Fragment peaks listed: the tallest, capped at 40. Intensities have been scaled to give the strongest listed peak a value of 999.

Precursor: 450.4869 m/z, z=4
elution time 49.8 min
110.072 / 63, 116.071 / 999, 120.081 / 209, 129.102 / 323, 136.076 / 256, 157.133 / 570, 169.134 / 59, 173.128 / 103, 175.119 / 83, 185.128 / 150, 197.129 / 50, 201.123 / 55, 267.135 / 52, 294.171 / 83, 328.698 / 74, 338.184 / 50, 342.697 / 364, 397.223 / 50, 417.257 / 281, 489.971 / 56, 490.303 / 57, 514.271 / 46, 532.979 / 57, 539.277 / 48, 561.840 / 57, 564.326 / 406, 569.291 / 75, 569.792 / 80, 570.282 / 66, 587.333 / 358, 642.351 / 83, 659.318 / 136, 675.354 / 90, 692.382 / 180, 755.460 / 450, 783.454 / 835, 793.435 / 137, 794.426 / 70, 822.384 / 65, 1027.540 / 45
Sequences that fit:
1. ALCDIKQAYTQFGGKR, 99%
Modifications: none
Molecular formula: C79H127N23O23S
Precursor error: -0.6 ppm
Protein: Proteasome subunit alpha type-4 (PSMA4, P25789)
Protein positions: 113-128
Protein's organism: Homo sapiens
Precursor neutral mass: 1797.918 Da
Order not shown by the fragments: A1-L2, C3-I5, K6-Q7, A8-Y9, G13-K15
Assigned peaks:
120.081  imm(F)
136.076  imm(Y)
157.133  a2
175.119  y1
185.128  b2
338.184  y6-17^2+
397.223  y7^2+
417.257  y4
514.271  y9^2+
564.326  y5
569.291  y10-18^2+
569.792  y10-17^2+
642.351  y11^2+
675.354  y6-17
692.382  y6
793.435  y7
1027.540  y9

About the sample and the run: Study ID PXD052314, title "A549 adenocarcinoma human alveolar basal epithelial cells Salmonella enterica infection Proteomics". Species listed for the study: Escherichia coli and Homo sapiens. Was there a digestion step? No, the peptides were measured without protease treatment. Recorded with HCD fragmentation (instrument: Orbitrap Exploris 480).